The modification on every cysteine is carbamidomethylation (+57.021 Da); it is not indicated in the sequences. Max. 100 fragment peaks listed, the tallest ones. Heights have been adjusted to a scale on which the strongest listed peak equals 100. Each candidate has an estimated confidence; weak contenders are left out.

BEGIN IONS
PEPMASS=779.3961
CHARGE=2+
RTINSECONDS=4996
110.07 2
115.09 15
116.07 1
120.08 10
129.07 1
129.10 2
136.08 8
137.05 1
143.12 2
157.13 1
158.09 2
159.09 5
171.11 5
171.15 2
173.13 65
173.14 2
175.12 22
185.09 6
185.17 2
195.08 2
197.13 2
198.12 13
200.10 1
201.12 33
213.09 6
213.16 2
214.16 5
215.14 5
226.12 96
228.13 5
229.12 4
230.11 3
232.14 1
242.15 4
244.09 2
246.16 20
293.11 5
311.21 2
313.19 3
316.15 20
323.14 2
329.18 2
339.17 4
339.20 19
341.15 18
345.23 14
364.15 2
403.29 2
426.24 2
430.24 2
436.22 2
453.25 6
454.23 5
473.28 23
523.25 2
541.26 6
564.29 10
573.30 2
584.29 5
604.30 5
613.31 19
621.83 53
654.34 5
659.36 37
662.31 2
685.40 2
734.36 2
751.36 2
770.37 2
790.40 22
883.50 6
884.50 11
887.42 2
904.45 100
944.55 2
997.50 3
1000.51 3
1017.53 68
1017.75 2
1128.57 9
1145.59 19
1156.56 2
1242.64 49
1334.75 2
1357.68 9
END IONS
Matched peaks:
- 175.12: y1 +R
- 246.16: y2 +A
- 345.23: y3 +V
- 473.28: y4 +Q
- 659.36: y5 +W
- 790.40: y6 +M
- 904.45: y7 +N
- 1017.53: y8 +I
- 1145.59: y9 +Q
- 573.30: y9 2+
- 1242.64: y10 +P
- 621.83: y10 2+
- 1357.68: y11 +D
- 201.12: b2 +SL
- 316.15: b3 +D
- 541.26: b5 +PQ
- 654.34: b6 +I
- 158.09: y1-NH3
- 887.42: y7-NH3
- 1000.51: y8-NH3
- 1128.57: y9-NH3
- 613.31: y10-NH3 2+
- 523.25: b5-H2O
- 751.36: b7-NH3
- 173.13: a2
- 143.12: int. VA-CO
- 171.11: int. VA
- 185.09: int. DP-CO
- 198.12: int. PQ-CO
- 213.09: int. DP
- 214.16: int. QI-CO
- 226.12: int. PQ
- 228.13: int. IN
- 242.15: int. QI
- 339.20: int. PQI
- 341.15: int. DPQ
- 453.25: int. PQIN
- 454.23: int. LDPQ
- 584.29: int. PQINM
- 770.37: int. PQINMW
- 159.09: immonium W
Rank 1: SLDPQINMWQVAR (prob. 90%)
Chemical formula: C68H108N20O20S
Calculated mass: 1556.7769 Da
Explained intensity: 85%
Backbone bonds with an ion: 11 of 12
Residues the ladder does not order: S1-L2

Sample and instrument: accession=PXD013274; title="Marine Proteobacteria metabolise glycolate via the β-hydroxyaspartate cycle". Species of origin: Paracoccus denitrificans PD1222. Sample conditions: strain: PD1222; material: cells; time: mid-exponential phase; extract: SDS lysate, tryptic peptides (SP3). Digested with trypsin. Acquisition was done on Q Exactive.